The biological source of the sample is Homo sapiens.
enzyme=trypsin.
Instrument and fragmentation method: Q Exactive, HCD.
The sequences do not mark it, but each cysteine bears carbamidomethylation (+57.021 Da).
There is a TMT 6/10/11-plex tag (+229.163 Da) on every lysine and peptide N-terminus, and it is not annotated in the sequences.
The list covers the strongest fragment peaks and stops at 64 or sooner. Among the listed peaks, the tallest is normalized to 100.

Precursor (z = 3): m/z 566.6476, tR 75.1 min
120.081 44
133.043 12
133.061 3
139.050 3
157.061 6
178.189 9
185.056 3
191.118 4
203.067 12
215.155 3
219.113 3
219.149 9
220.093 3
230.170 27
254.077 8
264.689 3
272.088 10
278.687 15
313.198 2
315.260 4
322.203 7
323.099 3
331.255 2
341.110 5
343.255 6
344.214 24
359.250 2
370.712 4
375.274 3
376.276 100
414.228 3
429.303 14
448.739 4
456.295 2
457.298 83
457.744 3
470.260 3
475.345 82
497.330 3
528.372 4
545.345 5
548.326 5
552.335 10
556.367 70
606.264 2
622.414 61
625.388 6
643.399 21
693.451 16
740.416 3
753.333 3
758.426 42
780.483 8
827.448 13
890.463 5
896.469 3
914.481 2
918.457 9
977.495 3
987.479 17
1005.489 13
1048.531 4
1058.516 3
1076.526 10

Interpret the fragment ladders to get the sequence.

With m/z 566.6476 and charge 3+, the precursor has a neutral mass of 1696.921 Da.

With water plus a proton (19.018) as the starting point, the y ladder from the C-terminus reads:
y1 376.276: +357.258 = K(+229.16)
y2 475.345: +99.069 = V
y3 622.414: +147.069 = F
y4 693.451: +71.037 = A
y5 780.483: +87.032 = S
Mass difference, last y ion to MH+: 917.45 = residues left unassigned

b series, read from the N-terminus, starting from a proton (1.007):
b1 344.214: +343.207 = N with the terminal +229.16
b2 457.298: +113.084 = L/I
b3 556.367: +99.069 = V
b4 643.399: +87.032 = S
b5 758.426: +115.027 = D
b6 918.457: +160.031 = C(+57.02)
b7 1005.489: +87.032 = S
b8 1076.526: +71.037 = A
What remains between the final b ion and the whole peptide (MH+, less water)? 603.39 = residues left unassigned

The matched sequence, NIVSDCSAFVK, has a theoretical mass of 1696.922 Da. Note that the steps do not separate L from I.

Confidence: firm, 99%
Fragment assignments:
  376.28 y1
  457.30 b2
  475.35 y2
  556.37 b3
  622.41 y3
  120.08 F immonium
  758.43 b5
  230.17 whole tag
  344.21 b1
  643.40 b4
  987.48 b7-H2O
  693.45 y4
  429.30 a2
  1005.49 b7
  203.07 internal-SD
  133.04 C(cam) immonium
  1076.53 b8
  918.46 b6
  780.48 y5
  625.39 b4-H2O
  890.46 a6
  191.12 internal-AF-CO
  1048.53 a8
  528.37 a3
  740.42 b5-H2O
  185.06 internal-SD-H2O
  1058.52 b8-H2O
  977.50 a7
  219.11 internal-AF
  359.25 y1-NH3